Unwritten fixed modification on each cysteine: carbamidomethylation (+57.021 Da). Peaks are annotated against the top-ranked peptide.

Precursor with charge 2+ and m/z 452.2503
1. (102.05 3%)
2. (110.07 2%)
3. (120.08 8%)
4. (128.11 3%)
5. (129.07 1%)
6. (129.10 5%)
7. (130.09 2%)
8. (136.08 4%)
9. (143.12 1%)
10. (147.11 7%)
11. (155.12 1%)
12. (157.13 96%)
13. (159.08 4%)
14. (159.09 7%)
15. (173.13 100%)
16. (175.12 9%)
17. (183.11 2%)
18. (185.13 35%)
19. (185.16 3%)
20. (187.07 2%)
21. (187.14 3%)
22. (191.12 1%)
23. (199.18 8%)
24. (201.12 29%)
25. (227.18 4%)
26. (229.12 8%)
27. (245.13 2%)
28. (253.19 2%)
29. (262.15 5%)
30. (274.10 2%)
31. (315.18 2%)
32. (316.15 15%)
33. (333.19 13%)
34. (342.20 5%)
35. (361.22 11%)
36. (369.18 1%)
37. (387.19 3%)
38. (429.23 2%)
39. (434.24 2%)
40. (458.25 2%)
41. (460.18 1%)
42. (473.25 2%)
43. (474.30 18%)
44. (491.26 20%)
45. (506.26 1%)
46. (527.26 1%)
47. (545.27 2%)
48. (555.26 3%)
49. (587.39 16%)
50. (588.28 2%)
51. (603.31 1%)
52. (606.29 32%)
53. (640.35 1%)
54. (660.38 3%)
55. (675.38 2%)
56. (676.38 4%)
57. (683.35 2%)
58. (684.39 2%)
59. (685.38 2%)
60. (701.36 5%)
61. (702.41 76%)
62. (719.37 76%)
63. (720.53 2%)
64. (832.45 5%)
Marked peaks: 147.11 y1; 333.19 y2; 434.24 y3; 491.26 y4; 606.29 y5; 719.37 y6; 832.45 y7; 185.13 b2; 129.10 y1-H2O; 130.09 y1-NH3; 315.18 y2-H2O; 473.25 y4-H2O; 588.28 y5-H2O; 701.36 y6-H2O; 157.13 a2; 159.08 GT internal; 199.18 LL-CO internal; 201.12 LD-CO internal; 227.18 LL internal; 229.12 LD internal; 274.10 DGT internal; 342.20 LLD internal; 387.19 LDGT internal; 460.18 DGTW internal; 159.09 imm(W)
Sequence: ALLDGTWK, firm, 99%
Mods: none; Chemical formula: C42H66N10O12; Monoisotopic mass: 902.4862 Da; Bond coverage: 7 of 7; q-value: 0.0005; Measured neutral mass: 902.486 Da; Stretches of unproven order: none

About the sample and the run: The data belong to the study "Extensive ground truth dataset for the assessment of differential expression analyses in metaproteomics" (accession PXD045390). Enzyme used for proteolysis: trypsin. Precursors were fragmented using HCD; instrument: Orbitrap Exploris 480.